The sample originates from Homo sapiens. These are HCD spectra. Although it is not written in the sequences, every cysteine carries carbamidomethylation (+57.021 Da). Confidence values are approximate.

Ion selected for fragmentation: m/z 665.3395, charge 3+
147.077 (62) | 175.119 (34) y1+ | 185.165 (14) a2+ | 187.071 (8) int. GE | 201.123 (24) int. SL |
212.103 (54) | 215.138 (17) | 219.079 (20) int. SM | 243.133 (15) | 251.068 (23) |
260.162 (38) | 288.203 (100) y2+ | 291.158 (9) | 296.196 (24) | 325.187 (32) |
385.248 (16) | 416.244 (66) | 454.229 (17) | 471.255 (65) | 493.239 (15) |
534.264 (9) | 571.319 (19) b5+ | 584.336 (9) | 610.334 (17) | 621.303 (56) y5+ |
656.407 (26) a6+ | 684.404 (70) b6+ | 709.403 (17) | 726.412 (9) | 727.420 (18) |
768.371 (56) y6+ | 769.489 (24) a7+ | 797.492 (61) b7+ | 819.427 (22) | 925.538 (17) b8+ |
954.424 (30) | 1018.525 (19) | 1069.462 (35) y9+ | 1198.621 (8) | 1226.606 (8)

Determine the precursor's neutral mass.
Using (m/z − 1.00728) × 3, the mass is 1992.997 Da.

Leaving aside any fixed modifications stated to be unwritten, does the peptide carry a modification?
None to report.

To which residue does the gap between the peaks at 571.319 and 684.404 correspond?
The interval measures 113.085 and matches leucine or isoleucine (L/I), residue mass 113.084.

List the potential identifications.
VIRDSLLQDGEFSMDLR
Assignment confidence: firm

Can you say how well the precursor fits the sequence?
A theoretical m/z of 665.3386 puts the error at +1.4 ppm.

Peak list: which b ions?
b5, b6, b7 and b8.

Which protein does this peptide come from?
Profilin-1 (PFN1, P07737), residues 73 to 89.